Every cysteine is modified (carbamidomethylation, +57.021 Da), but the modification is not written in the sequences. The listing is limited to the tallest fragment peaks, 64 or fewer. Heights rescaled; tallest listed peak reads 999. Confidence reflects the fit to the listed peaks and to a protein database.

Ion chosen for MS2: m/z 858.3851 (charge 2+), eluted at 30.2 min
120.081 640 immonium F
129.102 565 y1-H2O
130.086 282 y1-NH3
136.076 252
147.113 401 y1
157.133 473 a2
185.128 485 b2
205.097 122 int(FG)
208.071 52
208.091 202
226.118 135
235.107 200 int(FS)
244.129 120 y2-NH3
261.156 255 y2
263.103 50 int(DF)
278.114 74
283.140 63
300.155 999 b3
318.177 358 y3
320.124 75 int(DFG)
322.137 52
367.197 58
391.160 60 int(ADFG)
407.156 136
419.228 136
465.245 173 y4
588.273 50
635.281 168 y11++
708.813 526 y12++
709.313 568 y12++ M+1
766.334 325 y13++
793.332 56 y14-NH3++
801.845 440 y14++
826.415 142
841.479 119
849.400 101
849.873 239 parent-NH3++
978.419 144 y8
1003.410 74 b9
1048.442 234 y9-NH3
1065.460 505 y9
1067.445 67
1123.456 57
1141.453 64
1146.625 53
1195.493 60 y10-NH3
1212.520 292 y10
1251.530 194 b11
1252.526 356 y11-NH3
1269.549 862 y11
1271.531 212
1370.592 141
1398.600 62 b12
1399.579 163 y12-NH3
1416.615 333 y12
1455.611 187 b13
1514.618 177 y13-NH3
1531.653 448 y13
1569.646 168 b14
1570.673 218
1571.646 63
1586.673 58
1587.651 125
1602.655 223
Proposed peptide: IADFGFSNEFTFGNK plus a sodium ion in place of a proton (+21.982 Da), site not determined
Probability correct: 90%
Organism: Homo sapiens
Measured neutral mass: 1714.756 Da

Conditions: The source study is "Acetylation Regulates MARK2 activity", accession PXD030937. The material is from Homo sapiens. Conditions of this sample: strain: 293A; material: immunopurified MARK2 gel band from transfected cells; genotype: MARK2-K82R (kinase inactive) overexpression. Enzymatic digestion was performed using trypsin. The measurements used Q Exactive HF as the mass spectrometer and HCD for fragmentation.